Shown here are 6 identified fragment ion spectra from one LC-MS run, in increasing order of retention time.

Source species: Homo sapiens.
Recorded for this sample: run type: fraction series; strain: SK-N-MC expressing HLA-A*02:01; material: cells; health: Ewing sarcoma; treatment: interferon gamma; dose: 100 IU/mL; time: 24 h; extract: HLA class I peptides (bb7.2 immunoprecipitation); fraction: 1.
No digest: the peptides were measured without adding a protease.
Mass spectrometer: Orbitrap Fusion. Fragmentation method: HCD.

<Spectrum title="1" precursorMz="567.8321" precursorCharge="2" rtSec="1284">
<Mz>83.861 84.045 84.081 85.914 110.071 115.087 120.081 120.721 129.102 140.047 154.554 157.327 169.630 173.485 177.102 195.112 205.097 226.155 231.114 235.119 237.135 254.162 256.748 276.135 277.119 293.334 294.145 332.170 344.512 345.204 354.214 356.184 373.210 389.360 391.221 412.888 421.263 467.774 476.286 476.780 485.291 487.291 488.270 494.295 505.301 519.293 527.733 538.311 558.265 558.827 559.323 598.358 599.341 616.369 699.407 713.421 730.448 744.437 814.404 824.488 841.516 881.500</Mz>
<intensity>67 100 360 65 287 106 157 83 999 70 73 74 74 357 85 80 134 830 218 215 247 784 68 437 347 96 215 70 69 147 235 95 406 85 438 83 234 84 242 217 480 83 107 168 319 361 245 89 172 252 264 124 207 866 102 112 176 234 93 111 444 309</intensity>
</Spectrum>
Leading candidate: RPHPKPKQF (high)
Formula: C53H83N17O11
Precursor error: +3.4 ppm
Protein: Antiviral innate immune response receptor RIG-I (RIGI, O95786)
Stretches of unproven order: R1-P2
Peak annotations: immonium Q-NH3 84.045, immonium K-NH3 84.081, immonium H 110.071, immonium F 120.081, internal-PK 226.155, internal-PH 235.119, b2-NH3 237.135, b2 254.162, y2-H2O 276.135, y2-NH3 277.119, y2 294.145, internal-PHP 332.170, internal-PKQ 354.214, b3-H2O 373.210, b3 391.221, b7++ 421.263, b8-H2O++ 476.286, b8-NH3++ 476.780, b8++ 485.291, b4 488.270, y4 519.293, prec-H2O++ 558.827, prec-NH3++ 559.323, b5-H2O 598.358, b5-NH3 599.341, b5 616.369, b6 713.421, y6 744.437, b7-NH3 824.488, b7 841.516, y7 881.500

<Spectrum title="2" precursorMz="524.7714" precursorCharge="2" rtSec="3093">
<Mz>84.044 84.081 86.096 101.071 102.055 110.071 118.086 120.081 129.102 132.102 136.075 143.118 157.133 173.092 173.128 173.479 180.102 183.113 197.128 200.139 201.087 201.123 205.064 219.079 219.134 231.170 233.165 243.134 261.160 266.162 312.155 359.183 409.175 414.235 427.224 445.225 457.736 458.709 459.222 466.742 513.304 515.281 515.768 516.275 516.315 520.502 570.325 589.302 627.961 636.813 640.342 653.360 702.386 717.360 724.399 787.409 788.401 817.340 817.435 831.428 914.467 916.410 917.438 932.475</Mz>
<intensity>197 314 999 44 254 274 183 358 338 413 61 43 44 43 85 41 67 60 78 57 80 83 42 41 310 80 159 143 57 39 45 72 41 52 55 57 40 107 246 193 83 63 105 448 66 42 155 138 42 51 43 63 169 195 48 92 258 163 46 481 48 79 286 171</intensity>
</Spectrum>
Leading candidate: KLGDVGM[Oxidation]AEL (high)
Formula: C44H77N11O16S
Precursor error: +1.1 ppm
Protein: Ribonuclease inhibitor (RNH1, P13489)
Stretches of unproven order: K1-D4
Peak annotations: immonium E-H2O 84.044, immonium K-NH3 84.081, immonium L/I 86.096, immonium E 102.055, y1 132.102, y2-H2O 243.134, b7++ 359.183, b4 414.235, b9++ 459.222, b5 513.304, prec-H2O++ 515.768, b6 570.325, b7-CH4SO 653.360, b7 717.360, b8-CH4SO 724.399, b8 788.401, b9 917.438

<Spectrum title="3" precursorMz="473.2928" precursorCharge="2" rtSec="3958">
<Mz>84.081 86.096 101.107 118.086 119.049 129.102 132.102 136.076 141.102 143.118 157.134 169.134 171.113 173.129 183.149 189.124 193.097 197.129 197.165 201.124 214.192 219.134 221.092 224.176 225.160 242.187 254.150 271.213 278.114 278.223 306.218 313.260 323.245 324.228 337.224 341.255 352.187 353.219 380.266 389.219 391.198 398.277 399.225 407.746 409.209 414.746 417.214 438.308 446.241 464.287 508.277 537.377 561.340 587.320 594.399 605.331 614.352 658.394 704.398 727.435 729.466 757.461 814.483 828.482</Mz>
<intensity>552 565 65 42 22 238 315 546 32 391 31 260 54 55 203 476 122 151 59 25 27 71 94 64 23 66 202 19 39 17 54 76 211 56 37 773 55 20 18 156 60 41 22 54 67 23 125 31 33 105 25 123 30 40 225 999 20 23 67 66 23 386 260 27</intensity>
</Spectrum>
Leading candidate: KLVPVGYGI (high)
Formula: C46H76N10O11
Precursor error: +1.6 ppm
Stretches of unproven order: K1-L2
Peak annotations: immonium K-NH3 84.081, immonium L/I 86.096, a1 101.107, y1 132.102, immonium Y 136.076, internal-VP-CO 169.134, y2-H2O 171.113, y2 189.124, internal-GY-CO 193.097, internal-VP 197.129, a2 214.192, internal-GY 221.092, b2-H2O 224.176, b2-NH3 225.160, b2 242.187, internal-PVG 254.150, internal-GYG 278.114, a3 313.260, b3-H2O 323.245, b3-NH3 324.228, b3 341.255, y3 352.187, internal-VPVG 353.219, y4-H2O 391.198, b8++ 407.746, y4 409.209, internal-PVGY 417.214, b4 438.308, prec-H2O++ 464.287, y5 508.277, b5 537.377, b6 594.399, y6 605.331, y7 704.398, a7 729.466, b7 757.461, b8 814.483

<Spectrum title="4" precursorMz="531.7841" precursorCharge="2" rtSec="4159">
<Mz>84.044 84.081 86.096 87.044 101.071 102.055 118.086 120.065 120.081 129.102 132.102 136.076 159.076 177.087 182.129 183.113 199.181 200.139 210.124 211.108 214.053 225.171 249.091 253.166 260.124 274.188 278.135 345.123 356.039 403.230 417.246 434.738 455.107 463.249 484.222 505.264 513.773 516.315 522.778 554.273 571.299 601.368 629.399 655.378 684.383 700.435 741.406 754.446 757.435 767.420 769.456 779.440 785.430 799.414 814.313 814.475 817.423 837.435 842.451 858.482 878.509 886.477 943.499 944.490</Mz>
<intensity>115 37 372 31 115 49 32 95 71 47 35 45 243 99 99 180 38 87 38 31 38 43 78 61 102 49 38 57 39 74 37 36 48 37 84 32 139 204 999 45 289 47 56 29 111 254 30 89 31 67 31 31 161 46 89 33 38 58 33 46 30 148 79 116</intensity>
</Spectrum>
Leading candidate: RLWDLTTGT (high)
Formula: C47H75N13O15
Precursor error: +2.9 ppm
Protein: Small ribosomal subunit protein RACK1 (RACK1, P63244)
Stretches of unproven order: R1-D4
Peak annotations: immonium L/I 86.096, y1-H2O 102.055, y1 120.065, y2-H2O 159.076, y2 177.087, b2-NH3 253.166, y3-H2O 260.124, y3 278.135, b7-H2O++ 434.738, b8-H2O++ 463.249, prec-H2O++ 522.778, b4-NH3 554.273, b4 571.299, b5 684.383, a6 757.435, b6-H2O 767.420, b6 785.430, a7 858.482, b7 886.477, b8 943.499

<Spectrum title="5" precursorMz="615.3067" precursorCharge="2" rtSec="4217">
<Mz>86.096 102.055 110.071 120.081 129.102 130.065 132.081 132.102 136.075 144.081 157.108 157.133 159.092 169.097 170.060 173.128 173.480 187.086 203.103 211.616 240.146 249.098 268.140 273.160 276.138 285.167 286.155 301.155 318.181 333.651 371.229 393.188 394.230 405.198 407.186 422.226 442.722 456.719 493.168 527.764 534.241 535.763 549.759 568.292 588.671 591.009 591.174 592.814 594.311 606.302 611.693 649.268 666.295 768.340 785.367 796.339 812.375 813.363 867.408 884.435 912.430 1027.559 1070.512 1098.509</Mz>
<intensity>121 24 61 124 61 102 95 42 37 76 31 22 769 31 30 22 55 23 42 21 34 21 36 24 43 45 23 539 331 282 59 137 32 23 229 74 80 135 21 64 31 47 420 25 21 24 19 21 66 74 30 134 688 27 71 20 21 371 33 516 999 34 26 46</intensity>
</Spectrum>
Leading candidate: RQHEDFVWL (high)
Formula: C57H80N16O15
Precursor error: -0.0 ppm
Protein: Sorting nexin-5 (SNX5, Q9Y5X3)
Stretches of unproven order: R1-Q2
Peak annotations: immonium L/I 86.096, immonium E 102.055, immonium H 110.071, immonium F 120.081, y1 132.102, immonium W 159.092, b2-NH3 268.140, b4++ 276.138, b2 285.167, internal-VW 286.155, y2 318.181, b5++ 333.651, a3 394.230, b3-NH3 405.198, b6++ 407.186, b3 422.226, b7++ 456.719, b4-NH3 534.241, b8++ 549.759, prec-H2O++ 606.302, b5-NH3 649.268, b5 666.295, a6 785.367, b6-NH3 796.339, b6 813.363, a7 884.435, b7 912.430, a8 1070.512, b8 1098.509

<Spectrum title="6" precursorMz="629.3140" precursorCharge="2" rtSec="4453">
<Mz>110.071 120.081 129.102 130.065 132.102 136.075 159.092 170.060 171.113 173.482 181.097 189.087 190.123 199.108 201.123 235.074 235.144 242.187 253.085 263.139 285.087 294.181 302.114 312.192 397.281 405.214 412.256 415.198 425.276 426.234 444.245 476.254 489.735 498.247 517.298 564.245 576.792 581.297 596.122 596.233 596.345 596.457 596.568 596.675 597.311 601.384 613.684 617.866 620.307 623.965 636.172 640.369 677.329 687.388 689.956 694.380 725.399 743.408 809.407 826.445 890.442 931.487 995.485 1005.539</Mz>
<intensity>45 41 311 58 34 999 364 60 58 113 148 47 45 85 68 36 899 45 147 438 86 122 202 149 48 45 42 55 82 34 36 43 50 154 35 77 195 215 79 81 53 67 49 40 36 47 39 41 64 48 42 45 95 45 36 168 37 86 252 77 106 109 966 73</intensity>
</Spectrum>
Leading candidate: YVWDIKSIM[Oxidation]S (high)
Formula: C58H88N12O17S
Precursor error: +1.9 ppm
Protein: Protein O-GlcNAcase (OGA, O60502)
Stretches of unproven order: Y1-V2, K6-I8
Peak annotations: immonium Y 136.075, immonium W 159.092, y2-CH4SO 189.087, internal-SI 201.123, y2-H2O 235.074, a2 235.144, internal-IK 242.187, y2 253.085, b2 263.139, internal-WD 302.114, internal-WDI 415.198, internal-DIKS 444.245, internal-KSIM[Oxidation] 476.254, y8-NH3++ 489.735, y8++ 498.247, y5-CH4SO 517.298, b4 564.245, b9++ 576.792, y5 581.297, prec-CH4SO++ 597.311, prec-H2O++ 620.307, b5 677.329, y6 694.380, y7 809.407, y8-CH4SO 931.487, y8 995.485, b8 1005.539